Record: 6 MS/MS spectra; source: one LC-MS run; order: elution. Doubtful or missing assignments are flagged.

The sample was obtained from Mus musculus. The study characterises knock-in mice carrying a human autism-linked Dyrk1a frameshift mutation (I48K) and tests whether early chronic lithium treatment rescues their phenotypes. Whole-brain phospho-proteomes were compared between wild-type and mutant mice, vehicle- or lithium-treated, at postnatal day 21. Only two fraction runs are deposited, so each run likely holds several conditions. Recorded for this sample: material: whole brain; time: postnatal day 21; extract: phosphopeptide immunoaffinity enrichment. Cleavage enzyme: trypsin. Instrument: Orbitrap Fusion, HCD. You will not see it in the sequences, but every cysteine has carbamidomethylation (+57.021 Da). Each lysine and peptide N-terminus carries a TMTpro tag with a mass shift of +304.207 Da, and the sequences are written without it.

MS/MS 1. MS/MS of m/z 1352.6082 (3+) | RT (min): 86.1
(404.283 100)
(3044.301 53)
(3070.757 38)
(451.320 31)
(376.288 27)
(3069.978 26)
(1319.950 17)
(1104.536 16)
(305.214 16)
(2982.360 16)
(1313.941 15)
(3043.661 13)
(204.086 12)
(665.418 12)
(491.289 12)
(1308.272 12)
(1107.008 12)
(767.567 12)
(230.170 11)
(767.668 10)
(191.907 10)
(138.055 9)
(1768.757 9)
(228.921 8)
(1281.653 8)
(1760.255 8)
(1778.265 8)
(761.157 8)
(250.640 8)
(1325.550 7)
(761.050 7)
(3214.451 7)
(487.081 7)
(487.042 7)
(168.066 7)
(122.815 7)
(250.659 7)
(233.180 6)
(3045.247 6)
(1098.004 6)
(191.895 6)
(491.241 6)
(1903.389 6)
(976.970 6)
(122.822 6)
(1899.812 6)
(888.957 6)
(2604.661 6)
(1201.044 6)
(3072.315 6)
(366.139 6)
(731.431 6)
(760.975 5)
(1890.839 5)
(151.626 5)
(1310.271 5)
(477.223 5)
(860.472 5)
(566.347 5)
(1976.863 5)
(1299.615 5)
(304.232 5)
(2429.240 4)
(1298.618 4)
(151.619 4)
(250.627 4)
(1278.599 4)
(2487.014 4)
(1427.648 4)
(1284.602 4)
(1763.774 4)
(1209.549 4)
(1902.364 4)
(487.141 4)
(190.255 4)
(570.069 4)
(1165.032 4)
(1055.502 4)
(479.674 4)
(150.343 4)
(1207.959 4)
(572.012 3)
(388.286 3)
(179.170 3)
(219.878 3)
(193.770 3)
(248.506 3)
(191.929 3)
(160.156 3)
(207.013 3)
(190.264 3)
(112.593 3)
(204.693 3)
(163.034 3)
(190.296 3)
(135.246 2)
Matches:
- VPTEEEDGS(+79.97)SLEADM(+15.99)ECPNQRPTESSDVDK [0.50]
- VPTEEEDGSS(+79.97)LEADM(+15.99)ECPNQRPTESSDVDK [0.40]
Positional isomers that this scan does not fully resolve.
Matched peaks (top candidate): {"404.283": "b1", "451.320": "y1", "376.288": "a1", "1319.950": "precursor-H3PO4^3+", "1104.536": "b7", "305.214": "whole tag", "665.418": "y3", "1107.008": "y16^2+", "1281.653": "y9", "1098.004": "y16-H2O^2+", "888.957": "y13^2+", "731.431": "b4", "860.472": "b5", "566.347": "y2", "1427.648": "y23-H3PO4^2+"}

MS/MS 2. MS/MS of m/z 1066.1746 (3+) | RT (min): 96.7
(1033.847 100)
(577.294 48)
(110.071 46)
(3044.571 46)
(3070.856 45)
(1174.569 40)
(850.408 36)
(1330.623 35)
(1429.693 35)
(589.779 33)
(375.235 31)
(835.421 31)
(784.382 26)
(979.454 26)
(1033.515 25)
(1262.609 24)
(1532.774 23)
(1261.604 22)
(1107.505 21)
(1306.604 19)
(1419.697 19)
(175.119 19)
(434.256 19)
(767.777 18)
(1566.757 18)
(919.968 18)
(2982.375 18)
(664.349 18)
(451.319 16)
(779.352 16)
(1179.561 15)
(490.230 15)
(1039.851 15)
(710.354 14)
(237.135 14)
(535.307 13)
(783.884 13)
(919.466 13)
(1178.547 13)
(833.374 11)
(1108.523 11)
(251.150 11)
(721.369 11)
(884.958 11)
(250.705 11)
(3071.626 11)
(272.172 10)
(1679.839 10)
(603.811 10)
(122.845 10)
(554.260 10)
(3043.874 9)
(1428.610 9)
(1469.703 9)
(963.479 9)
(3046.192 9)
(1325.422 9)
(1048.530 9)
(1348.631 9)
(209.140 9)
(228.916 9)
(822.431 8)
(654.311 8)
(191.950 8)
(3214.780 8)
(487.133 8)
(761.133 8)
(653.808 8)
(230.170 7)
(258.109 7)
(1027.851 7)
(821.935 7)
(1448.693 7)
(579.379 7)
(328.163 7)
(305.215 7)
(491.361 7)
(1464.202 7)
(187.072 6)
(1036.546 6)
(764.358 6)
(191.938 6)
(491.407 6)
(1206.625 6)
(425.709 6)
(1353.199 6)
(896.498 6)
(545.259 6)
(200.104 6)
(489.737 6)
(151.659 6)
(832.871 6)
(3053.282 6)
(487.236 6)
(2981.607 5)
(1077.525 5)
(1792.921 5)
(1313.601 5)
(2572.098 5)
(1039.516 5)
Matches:
- ETEGEEQAQLLHVS(+79.97)SPNLASDSDLSR [0.98]
Share of listed intensity explained: 55%; Order taken from the database: L18-A19, S20-D21, S22-D23, L24-S25
Matched peaks: {"577.294": "y5", "110.071": "immonium H", "1174.569": "y11", "850.408": "b5", "1330.623": "y13-H3PO4", "1429.693": "y14-H3PO4", "375.235": "y3", "835.421": "b12^2+", "979.454": "b6", "1033.515": "precursor-H3PO4^3+", "1262.609": "y12 iso1", "1532.774": "b11", "1261.604": "y12", "1107.505": "b7", "1306.604": "b9", "1419.697": "b10", "175.119": "y1", "434.256": "b1", "1566.757": "y15-H3PO4", "919.968": "b14-H3PO4^2+ iso1", "664.349": "b3", "779.352": "y7", "1179.561": "b8 iso1", "237.135": "int(HV)", "535.307": "b2", "783.884": "y15-H3PO4^2+", "919.466": "b14-H3PO4^2+", "1178.547": "b8", "833.374": "y8-NH3", "1108.523": "b17-H2O^2+", "251.150": "int(LH)", "721.369": "b4", "884.958": "b13^2+", "1679.839": "y16-H3PO4", "1428.610": "y13", "963.479": "y9", "209.140": "int(HV-CO)", "258.109": "int(EQ)", "328.163": "int(QAQ)", "305.215": "whole tag", "187.072": "int(EG)", "200.104": "int(QA)", "832.871": "y15^2+", "1077.525": "y10", "1792.921": "y17-H3PO4"}

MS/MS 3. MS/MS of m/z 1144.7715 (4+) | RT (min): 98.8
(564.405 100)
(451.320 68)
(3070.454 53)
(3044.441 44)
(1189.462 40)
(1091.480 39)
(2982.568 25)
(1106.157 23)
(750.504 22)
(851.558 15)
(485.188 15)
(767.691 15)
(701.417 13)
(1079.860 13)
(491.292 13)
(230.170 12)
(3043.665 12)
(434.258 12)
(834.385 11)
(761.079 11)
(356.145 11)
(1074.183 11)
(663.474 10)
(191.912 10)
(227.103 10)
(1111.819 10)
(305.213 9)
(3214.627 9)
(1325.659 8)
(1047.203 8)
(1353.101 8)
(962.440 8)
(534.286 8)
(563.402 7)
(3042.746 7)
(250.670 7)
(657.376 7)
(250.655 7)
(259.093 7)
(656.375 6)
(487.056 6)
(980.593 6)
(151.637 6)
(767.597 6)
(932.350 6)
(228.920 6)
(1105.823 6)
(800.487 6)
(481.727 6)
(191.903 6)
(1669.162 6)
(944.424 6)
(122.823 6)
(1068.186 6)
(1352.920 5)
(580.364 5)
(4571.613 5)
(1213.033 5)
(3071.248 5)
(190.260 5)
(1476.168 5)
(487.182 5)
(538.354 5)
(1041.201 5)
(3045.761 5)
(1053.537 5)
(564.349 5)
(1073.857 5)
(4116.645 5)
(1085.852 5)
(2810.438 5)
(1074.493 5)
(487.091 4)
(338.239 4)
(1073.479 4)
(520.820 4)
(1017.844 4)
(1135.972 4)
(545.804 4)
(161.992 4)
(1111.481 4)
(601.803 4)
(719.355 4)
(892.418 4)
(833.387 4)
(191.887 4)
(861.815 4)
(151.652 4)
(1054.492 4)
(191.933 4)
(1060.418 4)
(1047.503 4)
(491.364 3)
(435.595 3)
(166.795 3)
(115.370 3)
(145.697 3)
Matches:
- ES(+79.97)ESDQEPEEEIGM(+15.99)TS(+79.97)EKNDETESTETSVLK [0.20]
- ES(+79.97)ESDQEPEEEIGM(+15.99)TSEKNDETES(+79.97)TETSVLK [0.15]
- ES(+79.97)ESDQEPEEEIGM(+15.99)T(+79.97)SEKNDETESTETSVLK [0.10]
- ESES(+79.97)DQEPEEEIGM(+15.99)TS(+79.97)EKNDETESTETSVLK [0.10]
- anything else [0.45]
Positional isomers that this scan does not fully resolve.
Matched peaks (top candidate): {"564.405": "y2", "451.320": "y1", "1189.462": "b7", "1091.480": "b7-H3PO4", "750.504": "y4", "851.558": "y5", "485.188": "int(EPEE)", "434.258": "b1", "834.385": "b5-H3PO4", "356.145": "int(EPE)", "663.474": "y3", "305.213": "whole tag", "962.440": "b6-H3PO4", "980.593": "y6", "932.350": "b5", "719.355": "b4-H3PO4", "1054.492": "y22^3+", "1060.418": "b6"}

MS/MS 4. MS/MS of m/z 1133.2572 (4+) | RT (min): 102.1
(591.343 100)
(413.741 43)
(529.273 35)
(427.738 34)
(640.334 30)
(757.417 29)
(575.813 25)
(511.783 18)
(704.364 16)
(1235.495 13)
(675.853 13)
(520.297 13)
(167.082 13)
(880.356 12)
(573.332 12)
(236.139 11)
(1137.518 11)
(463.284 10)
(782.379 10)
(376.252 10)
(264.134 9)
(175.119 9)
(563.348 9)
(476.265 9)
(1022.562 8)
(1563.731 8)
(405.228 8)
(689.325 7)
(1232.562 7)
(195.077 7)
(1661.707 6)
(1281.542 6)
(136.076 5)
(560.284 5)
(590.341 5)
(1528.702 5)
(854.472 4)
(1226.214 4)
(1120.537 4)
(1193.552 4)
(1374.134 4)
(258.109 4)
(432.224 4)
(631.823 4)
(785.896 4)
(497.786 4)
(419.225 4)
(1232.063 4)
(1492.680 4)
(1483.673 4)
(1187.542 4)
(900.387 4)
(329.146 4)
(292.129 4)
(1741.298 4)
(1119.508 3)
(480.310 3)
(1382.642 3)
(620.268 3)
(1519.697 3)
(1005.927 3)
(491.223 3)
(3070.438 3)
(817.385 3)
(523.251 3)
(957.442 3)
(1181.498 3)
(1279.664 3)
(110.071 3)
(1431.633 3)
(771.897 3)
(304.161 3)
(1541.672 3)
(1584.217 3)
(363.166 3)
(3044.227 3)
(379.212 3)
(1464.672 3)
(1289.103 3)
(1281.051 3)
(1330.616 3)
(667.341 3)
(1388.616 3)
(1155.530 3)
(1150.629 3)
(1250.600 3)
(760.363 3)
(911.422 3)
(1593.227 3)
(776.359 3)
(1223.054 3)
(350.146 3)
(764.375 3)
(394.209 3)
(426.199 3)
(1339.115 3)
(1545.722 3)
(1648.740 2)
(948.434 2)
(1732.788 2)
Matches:
- ASQPS(+79.97)PPAQEAGYSTLAQSYTPDHPSELPEEPSS(+79.97)PQER [0.85]
- ASQPS(+79.97)PPAQEAGYSTLAQSYTPDHPSELPEEPS(+79.97)SPQER [0.15]
Positional isomers that this scan does not fully resolve.
Share of listed intensity explained: 49%; Order taken from the database: S5-A8, Q9-A11, G12-Y13, S14-L16, A17-Q18, S19-T21, P22-H24, S26-L28, P29-E31, P32-S34
Matched peaks (top candidate): {"591.343": "b3", "529.273": "y4", "757.417": "b5-H3PO4", "1235.495": "y10", "880.356": "y7", "573.332": "b3-H2O", "1137.518": "y10-H3PO4", "463.284": "b2", "782.379": "y7-H3PO4", "376.252": "b1", "175.119": "y1", "563.348": "a3", "1022.562": "b8-H3PO4", "1563.731": "y14-H3PO4", "1232.562": "y22-H3PO4^2+ iso1", "1661.707": "y14", "1281.542": "y34^3+", "136.076": "immonium Y", "854.472": "b6-H3PO4", "1120.537": "b8", "258.109": "int(QE)", "432.224": "y3", "1232.063": "y22-H3PO4^2+", "1492.680": "y27-H3PO4^2+", "1483.673": "b25^2+", "329.146": "int(AQE)", "292.129": "int(AGY)", "1382.642": "y25-H3PO4^2+", "1005.927": "y17^2+", "523.251": "int(PPAQE)", "1181.498": "y20^2+", "1279.664": "b10-H3PO4", "110.071": "immonium H", "1431.633": "y25^2+", "304.161": "y2", "1541.672": "y27^2+", "1281.051": "y22^2+", "1250.600": "y11-H3PO4", "911.422": "y8-H3PO4", "350.146": "int(PDH)", "394.209": "int(PPAQ)", "426.199": "int(PAQE)", "1339.115": "y24-H3PO4^2+"}

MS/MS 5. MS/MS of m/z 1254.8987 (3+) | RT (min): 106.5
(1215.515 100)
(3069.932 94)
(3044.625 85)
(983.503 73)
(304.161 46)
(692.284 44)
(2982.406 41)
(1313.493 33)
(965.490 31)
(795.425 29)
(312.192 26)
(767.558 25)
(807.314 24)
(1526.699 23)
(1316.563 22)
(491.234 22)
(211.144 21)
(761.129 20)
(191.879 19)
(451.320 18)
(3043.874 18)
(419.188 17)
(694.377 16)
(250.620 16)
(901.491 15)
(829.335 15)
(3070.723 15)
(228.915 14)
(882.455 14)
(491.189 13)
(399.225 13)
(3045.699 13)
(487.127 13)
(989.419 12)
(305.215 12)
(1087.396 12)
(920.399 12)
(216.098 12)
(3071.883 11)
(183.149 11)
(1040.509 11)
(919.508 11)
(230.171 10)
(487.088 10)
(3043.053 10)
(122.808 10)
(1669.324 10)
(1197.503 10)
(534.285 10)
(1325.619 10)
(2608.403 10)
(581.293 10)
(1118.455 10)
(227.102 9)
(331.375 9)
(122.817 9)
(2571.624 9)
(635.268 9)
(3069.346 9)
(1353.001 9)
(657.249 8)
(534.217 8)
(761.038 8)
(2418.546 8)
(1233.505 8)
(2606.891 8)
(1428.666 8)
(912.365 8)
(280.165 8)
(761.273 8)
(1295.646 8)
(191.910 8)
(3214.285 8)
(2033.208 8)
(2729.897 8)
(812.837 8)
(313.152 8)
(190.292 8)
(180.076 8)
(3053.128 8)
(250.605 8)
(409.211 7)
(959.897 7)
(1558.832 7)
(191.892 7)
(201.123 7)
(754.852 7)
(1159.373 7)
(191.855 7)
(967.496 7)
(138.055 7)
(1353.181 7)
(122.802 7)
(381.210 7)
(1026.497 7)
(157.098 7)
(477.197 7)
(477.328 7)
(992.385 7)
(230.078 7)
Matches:
- M(+15.99)ELTSTPSQESAGGDLQS(+79.97)PLTPESINGTDDER [0.60]
- M(+15.99)ELTSTPSQES(+79.97)AGGDLQSPLTPESINGTDDER [0.25]
- anything else [0.15]
Positional isomers that this scan does not fully resolve.
Matched peaks (top candidate): {"1215.515": "y11-NH3", "983.503": "b6", "304.161": "y2", "692.284": "y6", "965.490": "b6-H2O", "795.425": "b4", "312.192": "int(PLT)", "1526.699": "y14-NH3", "1316.563": "y12-NH3", "419.188": "y3", "694.377": "b3", "882.455": "b5", "989.419": "y9-NH3", "305.215": "whole tag", "216.098": "int(SAG)", "919.508": "b6-CH4SO", "581.293": "b2", "1118.455": "y10-NH3", "635.268": "y5", "534.217": "y4", "1428.666": "y13-H2O", "1295.646": "b9", "313.152": "int(PSQ)", "230.078": "int(GGD)"}

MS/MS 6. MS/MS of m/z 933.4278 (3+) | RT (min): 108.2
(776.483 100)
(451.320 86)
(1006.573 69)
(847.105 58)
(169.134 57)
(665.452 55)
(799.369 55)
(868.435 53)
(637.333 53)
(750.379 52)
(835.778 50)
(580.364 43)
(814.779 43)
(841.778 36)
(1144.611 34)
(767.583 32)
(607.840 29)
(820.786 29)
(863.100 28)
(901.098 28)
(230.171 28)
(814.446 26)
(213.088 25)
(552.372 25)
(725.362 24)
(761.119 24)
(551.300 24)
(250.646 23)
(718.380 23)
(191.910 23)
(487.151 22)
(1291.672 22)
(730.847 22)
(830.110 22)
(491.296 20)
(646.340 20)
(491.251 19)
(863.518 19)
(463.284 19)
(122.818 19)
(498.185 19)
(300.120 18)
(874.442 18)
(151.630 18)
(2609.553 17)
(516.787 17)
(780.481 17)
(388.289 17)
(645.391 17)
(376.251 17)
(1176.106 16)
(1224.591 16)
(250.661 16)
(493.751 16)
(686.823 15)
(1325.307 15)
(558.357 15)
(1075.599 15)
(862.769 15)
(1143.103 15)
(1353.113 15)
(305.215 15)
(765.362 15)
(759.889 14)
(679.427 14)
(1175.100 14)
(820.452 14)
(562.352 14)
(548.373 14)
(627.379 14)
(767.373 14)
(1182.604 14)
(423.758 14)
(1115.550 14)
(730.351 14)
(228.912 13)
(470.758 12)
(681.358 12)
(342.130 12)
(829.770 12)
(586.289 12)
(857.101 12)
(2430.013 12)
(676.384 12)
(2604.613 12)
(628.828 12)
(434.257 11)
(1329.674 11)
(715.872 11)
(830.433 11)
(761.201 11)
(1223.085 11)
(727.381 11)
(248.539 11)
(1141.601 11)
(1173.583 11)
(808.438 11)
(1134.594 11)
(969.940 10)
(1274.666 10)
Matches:
- ASLS(+79.97)PM(+15.99)DEPVPDS(+79.97)ESPVEK [0.50]
- AS(+79.97)LS(+79.97)PM(+15.99)DEPVPDSESPVEK [0.45]
Positional isomers that this scan does not fully resolve.
Matched peaks (top candidate): {"776.483": "y4", "451.320": "y1", "637.333": "y9-H3PO4^2+", "580.364": "y2", "725.362": "b4-H2O", "863.518": "y5", "463.284": "b2", "645.391": "b4-H3PO4", "376.251": "b1", "558.357": "b3-H2O", "305.215": "whole tag", "679.427": "y3", "562.352": "y2-H2O", "548.373": "a3", "1329.674": "b10-H3PO4"}